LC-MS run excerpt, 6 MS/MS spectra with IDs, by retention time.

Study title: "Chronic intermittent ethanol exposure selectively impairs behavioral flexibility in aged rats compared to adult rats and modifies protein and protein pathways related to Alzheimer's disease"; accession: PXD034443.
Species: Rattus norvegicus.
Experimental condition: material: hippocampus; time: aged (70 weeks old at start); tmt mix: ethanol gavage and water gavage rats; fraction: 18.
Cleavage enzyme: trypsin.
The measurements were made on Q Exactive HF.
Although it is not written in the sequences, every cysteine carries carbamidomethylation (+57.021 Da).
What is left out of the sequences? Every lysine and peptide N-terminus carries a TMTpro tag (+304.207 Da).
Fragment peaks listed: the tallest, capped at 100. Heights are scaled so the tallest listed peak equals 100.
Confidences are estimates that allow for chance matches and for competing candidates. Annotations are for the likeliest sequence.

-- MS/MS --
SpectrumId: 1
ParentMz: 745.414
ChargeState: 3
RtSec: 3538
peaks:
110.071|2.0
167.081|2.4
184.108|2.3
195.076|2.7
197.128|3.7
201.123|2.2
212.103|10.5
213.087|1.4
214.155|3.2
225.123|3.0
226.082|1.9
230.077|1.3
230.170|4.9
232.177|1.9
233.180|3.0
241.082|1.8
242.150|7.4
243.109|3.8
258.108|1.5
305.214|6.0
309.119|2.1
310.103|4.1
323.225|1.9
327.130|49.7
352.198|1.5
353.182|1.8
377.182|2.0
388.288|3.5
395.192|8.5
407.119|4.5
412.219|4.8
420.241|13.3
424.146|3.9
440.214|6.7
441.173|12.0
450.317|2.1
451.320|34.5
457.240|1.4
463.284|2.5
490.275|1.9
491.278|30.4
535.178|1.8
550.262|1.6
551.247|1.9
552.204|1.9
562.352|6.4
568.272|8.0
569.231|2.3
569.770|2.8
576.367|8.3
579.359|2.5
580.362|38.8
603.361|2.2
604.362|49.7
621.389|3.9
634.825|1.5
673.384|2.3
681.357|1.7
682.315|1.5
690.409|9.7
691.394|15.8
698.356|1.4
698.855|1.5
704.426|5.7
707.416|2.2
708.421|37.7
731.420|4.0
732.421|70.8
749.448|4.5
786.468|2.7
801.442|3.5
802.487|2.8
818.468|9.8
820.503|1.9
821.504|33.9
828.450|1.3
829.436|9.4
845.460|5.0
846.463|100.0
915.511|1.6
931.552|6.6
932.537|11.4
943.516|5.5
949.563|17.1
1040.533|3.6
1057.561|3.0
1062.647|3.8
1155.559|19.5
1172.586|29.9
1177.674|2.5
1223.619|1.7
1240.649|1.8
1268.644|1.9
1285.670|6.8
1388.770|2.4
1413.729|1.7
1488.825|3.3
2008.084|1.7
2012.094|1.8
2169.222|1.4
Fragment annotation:
  184.108 internal NP-CO
  212.103 internal NP
  214.155 internal IQ-CO
  230.077 internal ND
  242.150 internal IQ
  243.109 internal QN
  258.108 internal QE
  305.214 intact tag
  327.130 internal PND
  420.241 b1
  440.214 internal PNDI
  441.173 internal NPND
  451.320 y1
  463.284 a2
  491.278 b2
  562.352 y2-H2O
  568.272 internal PNDIQ
  576.367 a3
  580.362 y2
  604.362 b3
  681.357 internal PNDIQL
  690.409 y3-H2O
  691.394 y3-NH3
  704.426 a4
  708.421 y3
  732.421 b4
  818.468 a5
  821.504 y4
  828.450 b5-H2O
  829.436 b5-NH3
  846.463 b5
  931.552 y5-H2O
  932.537 y5-NH3
  943.516 b6
  949.563 y5
  1040.533 b7-NH3
  1057.561 b7
  1062.647 y6
  1155.559 b8-NH3
  1172.586 b8
  1177.674 y7
  1268.644 b9-NH3
  1285.670 b9
  1388.770 y9
  1413.729 b10
Call: DAIQNPNDIQLQEK, very high
PTMs: only the fixed ones | Protein: CYFIP related Rac1 interactor A (Cyria, A6HAQ2) | Observed mass: 2233.220 Da

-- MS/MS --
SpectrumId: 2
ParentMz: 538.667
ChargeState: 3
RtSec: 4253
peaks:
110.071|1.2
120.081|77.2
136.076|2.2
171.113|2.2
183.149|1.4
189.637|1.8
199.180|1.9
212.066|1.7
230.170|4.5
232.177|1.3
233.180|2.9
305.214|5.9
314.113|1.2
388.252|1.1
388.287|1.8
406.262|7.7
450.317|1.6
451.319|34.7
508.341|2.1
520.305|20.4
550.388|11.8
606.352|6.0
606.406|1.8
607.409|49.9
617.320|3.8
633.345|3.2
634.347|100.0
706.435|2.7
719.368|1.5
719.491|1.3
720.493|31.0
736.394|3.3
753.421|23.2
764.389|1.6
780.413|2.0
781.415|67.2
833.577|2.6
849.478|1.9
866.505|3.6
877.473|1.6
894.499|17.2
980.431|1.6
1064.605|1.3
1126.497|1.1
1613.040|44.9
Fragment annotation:
  120.081 imm F
  171.113 internal IG
  305.214 intact tag
  406.262 b1
  451.319 y1
  520.305 b2
  550.388 y2
  606.352 a3
  607.409 y3
  617.320 b3-NH3
  634.347 b3
  720.493 y4
  753.421 a4
  764.389 b4-NH3
  781.415 b4
  833.577 y5
  866.505 a5
  877.473 b5-NH3
  894.499 b5
  1064.605 b7
Call: TNNFIIGVK, very high
PTMs: only the fixed ones | Observed mass: 1612.979 Da

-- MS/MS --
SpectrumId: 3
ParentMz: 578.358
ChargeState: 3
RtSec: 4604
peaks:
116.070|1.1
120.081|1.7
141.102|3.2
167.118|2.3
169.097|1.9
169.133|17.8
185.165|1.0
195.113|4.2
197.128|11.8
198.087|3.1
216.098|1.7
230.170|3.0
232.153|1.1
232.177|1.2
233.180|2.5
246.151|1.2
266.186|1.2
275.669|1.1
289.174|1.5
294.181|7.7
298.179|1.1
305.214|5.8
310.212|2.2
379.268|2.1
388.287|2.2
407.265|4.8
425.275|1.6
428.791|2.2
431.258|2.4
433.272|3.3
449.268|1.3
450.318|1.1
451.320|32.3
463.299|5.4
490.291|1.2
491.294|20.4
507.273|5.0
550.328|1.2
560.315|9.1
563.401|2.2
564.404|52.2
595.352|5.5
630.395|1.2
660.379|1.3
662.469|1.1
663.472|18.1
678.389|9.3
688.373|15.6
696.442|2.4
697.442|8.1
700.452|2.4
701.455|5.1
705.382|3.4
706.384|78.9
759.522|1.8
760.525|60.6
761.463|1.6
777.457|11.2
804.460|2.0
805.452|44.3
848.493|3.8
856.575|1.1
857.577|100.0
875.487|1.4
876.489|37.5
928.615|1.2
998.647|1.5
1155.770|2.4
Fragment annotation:
  141.102 internal AP-CO
  167.118 internal PP-CO
  169.097 internal AP
  169.133 internal PV-CO
  195.113 internal PP
  197.128 internal PV
  198.087 internal SQ-H2O
  216.098 internal SQ
  294.181 internal PPV
  305.214 intact tag
  310.212 internal PVL
  407.265 internal PPVL
  451.320 y1
  463.299 a1
  491.294 b1
  550.328 a2
  560.315 b2-H2O
  564.404 y2
  663.472 y3
  678.389 a3
  688.373 b3-H2O
  706.384 b3
  760.525 y4
  777.457 a4
  805.452 b4
  848.493 a5
  857.577 y5
  876.489 b5
  928.615 y6
Call: WSQVAPPVLK, very high
PTMs: only the fixed ones | Protein: ER membrane protein complex subunit 1 (Emc1, A0A8I5ZYA8) | Observed mass: 1732.052 Da

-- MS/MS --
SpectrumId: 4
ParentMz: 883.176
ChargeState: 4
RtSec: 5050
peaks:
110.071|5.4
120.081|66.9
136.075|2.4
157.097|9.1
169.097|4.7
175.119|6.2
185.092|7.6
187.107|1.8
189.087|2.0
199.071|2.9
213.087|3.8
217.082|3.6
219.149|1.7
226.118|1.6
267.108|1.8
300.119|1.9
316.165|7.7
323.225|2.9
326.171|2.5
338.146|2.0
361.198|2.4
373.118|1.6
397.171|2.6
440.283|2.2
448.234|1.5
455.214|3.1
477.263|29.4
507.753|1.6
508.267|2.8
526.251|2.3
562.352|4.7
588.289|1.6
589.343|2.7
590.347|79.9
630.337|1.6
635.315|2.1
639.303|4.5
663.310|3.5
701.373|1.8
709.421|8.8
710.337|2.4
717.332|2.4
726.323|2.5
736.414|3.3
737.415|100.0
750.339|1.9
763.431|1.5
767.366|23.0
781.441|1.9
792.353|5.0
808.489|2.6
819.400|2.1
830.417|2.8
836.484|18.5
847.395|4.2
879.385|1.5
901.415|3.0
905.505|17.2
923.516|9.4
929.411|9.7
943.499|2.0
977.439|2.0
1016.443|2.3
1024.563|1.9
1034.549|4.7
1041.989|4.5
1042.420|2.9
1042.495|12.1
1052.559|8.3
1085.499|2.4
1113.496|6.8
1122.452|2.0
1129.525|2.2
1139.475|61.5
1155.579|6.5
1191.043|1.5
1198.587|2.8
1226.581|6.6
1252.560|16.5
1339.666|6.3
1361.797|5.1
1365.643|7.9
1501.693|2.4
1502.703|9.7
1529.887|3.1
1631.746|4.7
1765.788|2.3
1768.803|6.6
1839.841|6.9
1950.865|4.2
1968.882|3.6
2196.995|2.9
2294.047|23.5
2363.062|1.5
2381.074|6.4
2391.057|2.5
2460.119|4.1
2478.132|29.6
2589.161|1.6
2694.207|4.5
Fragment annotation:
  110.071 imm H
  120.081 imm F
  157.097 internal PS-CO
  169.097 internal VS-H2O
  175.119 y1
  185.092 internal PS
  187.107 internal VS
  189.087 internal SE-CO
  199.071 internal SE-H2O
  213.087 internal PD
  217.082 internal SE
  267.108 internal HE
  300.119 internal SPD
  326.171 internal PDL
  338.146 internal EAH
  361.198 y2
  373.118 internal PCD
  397.171 internal PSPD
  455.214 internal PDLE
  477.263 b2
  508.267 y3
  526.251 internal PDLEA
  562.352 a3
  590.347 b3
  639.303 y4
  663.310 internal PDLEAH
  709.421 a4
  737.415 b4
  750.339 y5-NH3
  767.366 y5
  808.489 a5
  836.484 b5
  905.505 b6-H2O
  923.516 b6
  1024.563 a7
  1034.549 b7-H2O
  1042.420 y7
  1052.559 b7
  1122.452 y8-NH3
  1139.475 y8
  1191.043 y19^2
  1252.560 y9
  1365.643 y10
  1502.703 y11
  1631.746 y12
  1768.803 y13
  1839.841 y14
  1950.865 y15-H2O
  1968.882 y15
  2196.995 y17
  2294.047 y18
  2363.062 y19-H2O
  2381.074 y19
  2460.119 y20-H2O
  2478.132 y20
  2589.161 y21-H2O
  2694.207 y22
Call: GDIFVSEPSPDLEAHEHLLPCDQMFWR, very high
PTMs: only the fixed ones | Protein: Tectonin beta-propeller repeat-containing protein 1 (Tecpr1, Q3ZBA0) | Observed mass: 3528.675 Da

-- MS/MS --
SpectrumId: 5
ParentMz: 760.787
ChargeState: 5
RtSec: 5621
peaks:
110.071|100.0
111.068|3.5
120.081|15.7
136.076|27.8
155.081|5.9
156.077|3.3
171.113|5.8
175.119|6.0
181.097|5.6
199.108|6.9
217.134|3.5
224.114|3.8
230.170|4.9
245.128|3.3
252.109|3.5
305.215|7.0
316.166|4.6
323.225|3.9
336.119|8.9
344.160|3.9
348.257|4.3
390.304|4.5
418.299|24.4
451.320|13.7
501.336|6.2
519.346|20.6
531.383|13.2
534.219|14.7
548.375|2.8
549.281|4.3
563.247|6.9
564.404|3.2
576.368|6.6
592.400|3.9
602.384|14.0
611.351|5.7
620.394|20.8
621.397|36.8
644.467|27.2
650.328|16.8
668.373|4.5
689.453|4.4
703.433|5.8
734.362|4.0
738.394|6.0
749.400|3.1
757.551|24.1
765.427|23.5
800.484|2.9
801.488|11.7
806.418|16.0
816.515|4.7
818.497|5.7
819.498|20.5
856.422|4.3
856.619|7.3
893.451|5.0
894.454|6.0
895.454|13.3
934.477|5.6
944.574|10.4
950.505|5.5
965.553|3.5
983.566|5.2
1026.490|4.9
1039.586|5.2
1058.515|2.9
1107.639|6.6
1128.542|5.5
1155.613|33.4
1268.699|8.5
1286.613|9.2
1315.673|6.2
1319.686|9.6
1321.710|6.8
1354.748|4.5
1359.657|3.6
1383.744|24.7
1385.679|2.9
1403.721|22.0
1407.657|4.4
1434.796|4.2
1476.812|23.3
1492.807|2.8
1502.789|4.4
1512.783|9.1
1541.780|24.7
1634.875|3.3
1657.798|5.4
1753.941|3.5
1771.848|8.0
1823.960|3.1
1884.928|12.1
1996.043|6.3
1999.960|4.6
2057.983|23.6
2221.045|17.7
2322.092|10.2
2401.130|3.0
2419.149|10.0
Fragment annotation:
  110.071 imm H
  120.081 imm F
  305.215 intact tag
  390.304 a1
  418.299 b1
  451.320 y1
  531.383 b2
  611.351 y2
  644.467 b3
  668.373 y3
  757.551 b4
  765.427 y4
  856.619 b5
  950.505 y6
Call: LLILVSSGPGVFGNDENEFM(+15.99)CHLGQPGCK, high
PTMs: oxidation on M20 | Observed mass: 3798.899 Da

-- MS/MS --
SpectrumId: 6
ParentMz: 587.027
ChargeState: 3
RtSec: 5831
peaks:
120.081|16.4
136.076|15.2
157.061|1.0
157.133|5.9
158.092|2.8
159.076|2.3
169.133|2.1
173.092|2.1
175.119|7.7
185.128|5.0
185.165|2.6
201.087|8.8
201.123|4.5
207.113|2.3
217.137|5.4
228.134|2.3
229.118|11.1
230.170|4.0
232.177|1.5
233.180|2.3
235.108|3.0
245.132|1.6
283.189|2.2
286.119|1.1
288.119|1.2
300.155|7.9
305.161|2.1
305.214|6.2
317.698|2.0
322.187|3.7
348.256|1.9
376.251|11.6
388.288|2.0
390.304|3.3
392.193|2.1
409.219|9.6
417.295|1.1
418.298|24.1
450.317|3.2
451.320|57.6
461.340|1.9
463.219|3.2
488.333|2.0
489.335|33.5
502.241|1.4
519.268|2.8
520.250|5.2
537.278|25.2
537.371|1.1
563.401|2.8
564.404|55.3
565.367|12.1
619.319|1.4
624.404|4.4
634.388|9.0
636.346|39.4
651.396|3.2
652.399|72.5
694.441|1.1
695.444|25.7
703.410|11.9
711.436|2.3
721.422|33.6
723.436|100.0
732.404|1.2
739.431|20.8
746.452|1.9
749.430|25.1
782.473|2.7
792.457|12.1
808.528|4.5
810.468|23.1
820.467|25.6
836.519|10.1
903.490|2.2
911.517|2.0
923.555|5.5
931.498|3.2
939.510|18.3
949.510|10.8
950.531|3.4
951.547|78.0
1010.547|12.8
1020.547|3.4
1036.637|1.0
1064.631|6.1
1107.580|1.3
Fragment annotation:
  136.076 imm Y
  157.133 internal AI-CO
  185.128 internal AI
  201.123 internal ID-CO
  207.113 internal YA-CO
  217.137 internal LM-CO
  229.118 internal ID
  235.108 internal YA
  245.132 internal LM
  300.155 internal AID
  305.214 intact tag
  348.256 a1
  376.251 b1
  451.320 y1
  461.340 a2
  463.219 internal YAID
  489.335 b2
  564.404 y2
  624.404 a3
  634.388 b3-H2O
  652.399 b3
  695.444 y3
  723.436 b4
  808.528 y4
  836.519 b5
  923.555 y5
  951.547 b6
  1036.637 y6
  1064.631 b7
Call: AIYAIDLMLK, very high
PTMs: only the fixed ones | Protein: Tubulin tyrosine ligase like 12 (Ttll12, D4A1Q9) | Observed mass: 1758.059 Da